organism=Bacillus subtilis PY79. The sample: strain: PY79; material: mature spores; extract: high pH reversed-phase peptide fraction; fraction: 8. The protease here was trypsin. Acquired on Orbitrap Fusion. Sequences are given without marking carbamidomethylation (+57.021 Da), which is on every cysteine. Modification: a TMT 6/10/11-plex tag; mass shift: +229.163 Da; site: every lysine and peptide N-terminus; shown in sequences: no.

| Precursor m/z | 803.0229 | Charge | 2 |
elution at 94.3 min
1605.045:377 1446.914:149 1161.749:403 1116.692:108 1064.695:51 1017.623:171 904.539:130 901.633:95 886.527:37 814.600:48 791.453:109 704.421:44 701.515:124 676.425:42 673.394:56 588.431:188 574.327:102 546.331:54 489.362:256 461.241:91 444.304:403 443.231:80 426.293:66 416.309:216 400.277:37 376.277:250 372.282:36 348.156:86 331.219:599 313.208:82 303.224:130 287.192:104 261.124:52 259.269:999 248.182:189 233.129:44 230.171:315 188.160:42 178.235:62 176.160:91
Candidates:
* TIPYSLLVLK - 0.99
Mods: only the fixed ones | Calculated mass: 1604.0319 Da | Precursor mass error: -0.4 ppm | Explained intensity: 70% | Bonds covered: 9 of 9 | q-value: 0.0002 | Source protein: Ribonuclease HIII (rnhC, P94541) | Position in protein: 152-161 | Taxon: Bacillus subtilis | Observed mass: 1604.031 Da | Order taken from the database: none
Peak annotations: 230.171 whole tag, 233.129 PY-CO internal, 261.124 PY internal, 303.224 a1, 331.219 b1, 348.156 PYS internal, 376.277 y1, 416.309 a2, 426.293 b2-H2O, 444.304 b2, 461.241 IPYS internal, 489.362 y2, 574.327 PYSLL internal, 588.431 y3, 673.394 PYSLLV internal, 676.425 a4, 701.515 y4, 704.421 b4, 791.453 b5, 814.600 y5, 886.527 b6-H2O, 901.633 y6, 904.539 b6, 1017.623 b7, 1064.695 y7, 1116.692 b8, 1161.749 y8, 1605.045 precursor